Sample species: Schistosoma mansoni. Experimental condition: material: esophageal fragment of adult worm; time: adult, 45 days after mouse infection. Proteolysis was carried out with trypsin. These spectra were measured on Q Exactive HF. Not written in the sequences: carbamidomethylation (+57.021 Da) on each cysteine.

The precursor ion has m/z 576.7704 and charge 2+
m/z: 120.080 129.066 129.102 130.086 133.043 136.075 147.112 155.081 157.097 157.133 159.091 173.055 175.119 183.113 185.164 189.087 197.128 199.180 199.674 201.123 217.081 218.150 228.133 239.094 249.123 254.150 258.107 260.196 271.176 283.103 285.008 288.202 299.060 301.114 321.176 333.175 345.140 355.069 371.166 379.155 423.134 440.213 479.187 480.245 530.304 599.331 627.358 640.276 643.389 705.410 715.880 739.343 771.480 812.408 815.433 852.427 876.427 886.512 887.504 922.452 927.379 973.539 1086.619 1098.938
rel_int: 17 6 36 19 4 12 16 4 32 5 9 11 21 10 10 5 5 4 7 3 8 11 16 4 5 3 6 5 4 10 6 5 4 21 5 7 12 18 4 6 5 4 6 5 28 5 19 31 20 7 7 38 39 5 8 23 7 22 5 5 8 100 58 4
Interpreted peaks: [(739.343, "y6"), (129.102, "y1-H2O"), (640.276, "y5"), (852.427, "y7"), (301.114, "b3"), (130.086, "y1-NH3"), (120.080, "immonium F"), (147.112, "y1"), (218.150, "y2"), (173.055, "b2"), (283.103, "b3-H2O"), (333.175, "y3"), (423.134, "internal CFD"), (480.245, "y4"), (133.043, "immonium C(cam)"), (201.123, "y2-NH3")]
Peptide call: DGQIVCFDAK - firm
Mods: only the fixed ones | Error: -1.6 ppm | Bond coverage: 8 of 9 | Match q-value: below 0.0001 | Taxon: Schistosoma mansoni | Measured neutral mass: 1151.526 Da | Order not fixed by the main ion series: D1-G2
Likely co-fragmented peptide: VGAASEQLSDKLNQLR [z=3] - b2 157.097, y1 175.119, b3 228.133, y2 288.202, y4 530.304, y5 643.389, y6 771.480, y7 886.512, y8 973.539, y9 1086.619